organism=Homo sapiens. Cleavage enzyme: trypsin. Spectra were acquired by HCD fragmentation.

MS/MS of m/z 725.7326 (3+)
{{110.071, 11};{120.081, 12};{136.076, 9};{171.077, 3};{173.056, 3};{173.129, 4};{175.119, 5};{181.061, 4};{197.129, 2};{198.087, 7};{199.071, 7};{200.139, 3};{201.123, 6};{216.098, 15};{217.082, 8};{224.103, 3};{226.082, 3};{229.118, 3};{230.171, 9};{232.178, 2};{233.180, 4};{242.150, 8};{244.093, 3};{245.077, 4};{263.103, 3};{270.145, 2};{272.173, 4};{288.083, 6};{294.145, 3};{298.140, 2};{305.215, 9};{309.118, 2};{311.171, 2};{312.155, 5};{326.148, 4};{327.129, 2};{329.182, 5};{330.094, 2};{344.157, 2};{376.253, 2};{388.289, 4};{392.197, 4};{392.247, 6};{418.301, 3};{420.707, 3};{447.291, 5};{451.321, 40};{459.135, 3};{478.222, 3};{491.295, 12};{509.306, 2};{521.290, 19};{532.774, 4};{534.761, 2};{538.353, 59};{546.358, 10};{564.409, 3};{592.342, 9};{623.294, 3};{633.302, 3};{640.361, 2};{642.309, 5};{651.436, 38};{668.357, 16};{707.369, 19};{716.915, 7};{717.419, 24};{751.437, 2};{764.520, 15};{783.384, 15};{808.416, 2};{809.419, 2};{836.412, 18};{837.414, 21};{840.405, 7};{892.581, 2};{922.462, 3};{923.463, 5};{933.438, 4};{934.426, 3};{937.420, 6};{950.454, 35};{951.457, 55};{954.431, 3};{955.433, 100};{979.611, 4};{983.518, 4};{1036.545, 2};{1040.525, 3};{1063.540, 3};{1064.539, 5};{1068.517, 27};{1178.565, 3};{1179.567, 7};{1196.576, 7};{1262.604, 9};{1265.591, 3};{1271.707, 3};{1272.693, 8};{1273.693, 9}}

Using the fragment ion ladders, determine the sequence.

The precursor ion at m/z 725.7326 carries charge 3+, so its neutral mass is 2174.176 Da.

y series, reading in from the C-terminus, initial value water plus a proton (19.018):
y1 451.321: +432.303 = K(+304.21)
y2 538.353: +87.032 = S
y3 651.436: +113.083 = L/I
y4 764.520: +113.084 = L/I
y5 892.581: +128.061 = Q
y6 979.611: +87.030 = S
Remaining mass between the last y ion and MH+: 1195.57 = a gap that this step does not resolve

b ladder from the N-terminus, baseline proton = 1.007:
b1 392.247: +391.240 = S with the terminal +304.21
b2 521.290: +129.043 = E
b3 668.357: +147.067 = F
b4 783.384: +115.027 = D
b5 840.405: +57.021 = G
b6 955.433: +115.028 = D
b7 1068.517: +113.084 = L/I
b8 1196.576: +128.059 = Q

The spectrum matches [TMTpro]-SEFDGDLQSQLLSK[TMTpro], whose calculated mass is 2174.172 Da. The masses do not tell L from I, so that choice is not read from the ladders.

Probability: 99%
Ion assignments: 120.081 (imm(F)) | 173.056 (internal DG) | 173.129 (internal LS-CO) | 198.087 (internal QS-H2O) | 201.123 (internal LS) | 216.098 (internal QS) | 229.118 (internal DL) | 242.150 (internal LQ) | 263.103 (internal FD) | 288.083 (internal DGD) | 305.215 (tag ion) | 311.171 (internal LQS-H2O) | 326.148 (internal QSQ-H2O) | 329.182 (internal LQS) | 344.157 (internal QSQ) | 392.247 (b1+) | 451.321 (y1+) | 521.290 (b2+) | 538.353 (y2+) | 640.361 (a3+) | 651.436 (y3+) | 668.357 (b3+) | 764.520 (y4+) | 783.384 (b4+) | 840.405 (b5+) | 892.581 (y5+) | 937.420 (b6-H2O+) | 955.433 (b6+) | 979.611 (y6+) | 1040.525 (a7+) | 1068.517 (b7+) | 1178.565 (b8-H2O+) | 1196.576 (b8+) | 1265.591 (b9-H2O+)